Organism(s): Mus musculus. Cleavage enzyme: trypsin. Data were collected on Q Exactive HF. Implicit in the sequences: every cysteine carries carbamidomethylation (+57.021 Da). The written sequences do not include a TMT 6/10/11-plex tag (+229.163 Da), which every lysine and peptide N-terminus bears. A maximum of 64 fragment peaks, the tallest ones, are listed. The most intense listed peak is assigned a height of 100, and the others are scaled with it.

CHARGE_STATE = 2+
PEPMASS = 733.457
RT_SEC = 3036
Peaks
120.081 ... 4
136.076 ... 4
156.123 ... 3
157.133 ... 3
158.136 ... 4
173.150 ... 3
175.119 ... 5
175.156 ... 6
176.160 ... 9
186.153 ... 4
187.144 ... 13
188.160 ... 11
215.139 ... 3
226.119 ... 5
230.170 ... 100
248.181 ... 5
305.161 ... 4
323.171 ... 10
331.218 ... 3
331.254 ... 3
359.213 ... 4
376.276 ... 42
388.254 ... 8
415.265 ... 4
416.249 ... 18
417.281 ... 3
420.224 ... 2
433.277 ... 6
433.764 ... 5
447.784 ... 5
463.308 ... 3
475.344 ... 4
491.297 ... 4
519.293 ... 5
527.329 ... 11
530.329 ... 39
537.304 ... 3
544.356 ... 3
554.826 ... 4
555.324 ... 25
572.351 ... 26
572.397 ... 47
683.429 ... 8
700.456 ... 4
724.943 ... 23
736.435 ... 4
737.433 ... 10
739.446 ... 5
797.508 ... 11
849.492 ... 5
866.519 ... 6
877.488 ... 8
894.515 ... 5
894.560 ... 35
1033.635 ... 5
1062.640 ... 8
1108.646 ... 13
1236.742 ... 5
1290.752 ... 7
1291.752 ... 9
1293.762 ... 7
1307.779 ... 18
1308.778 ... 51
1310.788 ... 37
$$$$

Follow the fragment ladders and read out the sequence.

Since the precursor at m/z 733.457 has charge 2+, its neutral mass is 1464.899 Da.

y ladder, starting at 19.018 for water plus a proton, read from the C-terminus:
y1 376.276: +357.258 = K(+229.16)
y2 475.344: +99.068 = V
y3 572.397: +97.053 = P
y4 700.456: +128.059 = Q
y5 797.508: +97.052 = P
y6 894.560: +97.052 = P
Final y -> MH+: 571.35 = perhaps R + W, after taking off the terminal +229.16 (order unknown)

b ladder, read from the N-terminal end, beginning with a proton (1.007):
b1 416.249: +415.242 = W with the terminal +229.16
b2 572.351: +156.102 = R
b ion 894.515: +322.164 = an open gap
End of the b ladder to MH+ - H2O: 553.38 = an open gap

Match = WRPPQPVK, mass (calc.) = 1464.897 Da.

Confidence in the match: near certain, 99%
Marked peaks: y1 = 376.276, y2 = 475.344, y3 = 572.397, y4 = 700.456, y5 = 797.508, y6 = 894.560, y6++ = 447.784, b1 = 416.249, b2 = 572.351, b5 = 894.515, y4-NH3 = 683.429, y7-NH3 = 1033.635, b2-NH3 = 555.324, b5-NH3 = 877.488, b7-NH3++ = 537.304, a1 = 388.254, a2 = 544.356, a5 = 866.519, p-NH3++ = 724.943, internal PPQ = 323.171, internal PPQP = 420.224, internal PPQPV = 519.293, whole tag = 230.170